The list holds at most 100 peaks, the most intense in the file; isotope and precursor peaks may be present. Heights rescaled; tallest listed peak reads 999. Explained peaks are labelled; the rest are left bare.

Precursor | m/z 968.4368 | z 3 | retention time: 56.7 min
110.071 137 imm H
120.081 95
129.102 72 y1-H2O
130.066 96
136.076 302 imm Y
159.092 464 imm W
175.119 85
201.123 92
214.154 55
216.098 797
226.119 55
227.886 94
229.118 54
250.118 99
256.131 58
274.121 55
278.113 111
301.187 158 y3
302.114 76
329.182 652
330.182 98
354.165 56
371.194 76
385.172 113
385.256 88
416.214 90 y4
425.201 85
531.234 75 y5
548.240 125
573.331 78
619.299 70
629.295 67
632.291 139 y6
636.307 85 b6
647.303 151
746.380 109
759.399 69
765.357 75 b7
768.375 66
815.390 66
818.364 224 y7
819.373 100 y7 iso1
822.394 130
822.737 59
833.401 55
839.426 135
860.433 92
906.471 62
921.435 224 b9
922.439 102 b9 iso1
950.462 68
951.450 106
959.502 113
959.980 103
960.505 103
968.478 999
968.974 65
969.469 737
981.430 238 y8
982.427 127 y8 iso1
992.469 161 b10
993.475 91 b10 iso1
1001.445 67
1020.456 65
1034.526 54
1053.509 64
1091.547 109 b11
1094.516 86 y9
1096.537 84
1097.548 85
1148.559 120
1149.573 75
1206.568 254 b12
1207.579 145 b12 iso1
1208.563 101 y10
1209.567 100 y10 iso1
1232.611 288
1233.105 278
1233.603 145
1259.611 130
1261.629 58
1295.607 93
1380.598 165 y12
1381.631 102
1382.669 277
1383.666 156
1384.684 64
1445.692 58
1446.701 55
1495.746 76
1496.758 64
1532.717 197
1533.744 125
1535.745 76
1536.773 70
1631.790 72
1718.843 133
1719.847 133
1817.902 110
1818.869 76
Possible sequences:
1. DGIHNVEGVAVDWMGDNLYWTDDGPK (confidence 0.99)
Mods: none | Bond coverage: 15 of 25 | Observed mass: 2902.289 Da | Residues whose order the peaks leave open: D1-V6, G8-V9, W13-M14, G15-D16, G24-K26

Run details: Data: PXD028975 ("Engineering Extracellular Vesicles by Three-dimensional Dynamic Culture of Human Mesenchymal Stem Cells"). Biological source: Homo sapiens. The sample: strain: primary bone marrow mesenchymal stem cells; material: extracellular vesicles from conditioned medium; treatment: 3D dynamic aggregate culture; medium: alpha-MEM with 10% EV-depleted fetal bovine serum; extract: PEG precipitation, S-trap digest, high pH reversed-phase fractionation. Proteolysis was carried out with trypsin. Spectrometer: Q Exactive HF.